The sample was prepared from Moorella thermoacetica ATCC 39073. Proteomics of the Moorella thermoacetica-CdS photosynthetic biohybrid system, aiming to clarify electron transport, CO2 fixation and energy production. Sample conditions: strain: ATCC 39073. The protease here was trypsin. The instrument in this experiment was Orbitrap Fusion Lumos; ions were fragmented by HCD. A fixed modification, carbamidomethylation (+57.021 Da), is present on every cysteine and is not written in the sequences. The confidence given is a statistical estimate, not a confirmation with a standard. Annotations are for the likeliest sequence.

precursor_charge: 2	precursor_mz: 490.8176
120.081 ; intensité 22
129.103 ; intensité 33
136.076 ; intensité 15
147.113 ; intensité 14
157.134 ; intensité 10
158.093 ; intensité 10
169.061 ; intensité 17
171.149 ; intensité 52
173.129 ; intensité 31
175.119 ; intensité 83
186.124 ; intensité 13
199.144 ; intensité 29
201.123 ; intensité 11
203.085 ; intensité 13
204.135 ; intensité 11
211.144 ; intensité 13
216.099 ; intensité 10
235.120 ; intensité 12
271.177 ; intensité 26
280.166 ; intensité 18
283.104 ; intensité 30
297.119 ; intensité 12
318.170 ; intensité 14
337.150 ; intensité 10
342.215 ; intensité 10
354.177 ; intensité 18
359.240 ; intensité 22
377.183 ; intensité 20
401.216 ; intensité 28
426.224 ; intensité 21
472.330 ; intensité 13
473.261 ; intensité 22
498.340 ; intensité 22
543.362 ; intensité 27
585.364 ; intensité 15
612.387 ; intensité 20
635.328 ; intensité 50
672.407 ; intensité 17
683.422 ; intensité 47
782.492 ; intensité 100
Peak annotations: 158.093: y1-NH3; 171.149: a2; 175.119: y1; 199.144: b2; 211.144: int. PL; 271.177: y2-NH3; 342.215: y6^2; 498.340: y4; 612.387: y5; 683.422: y6; 782.492: y7
Putative IDs: {"VVVANPLLR": 0.99}
Modifications: none
Formula: C45H81N13O11
Cleavages seen: 5 of 8
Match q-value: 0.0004
Measured neutral mass: 979.621 Da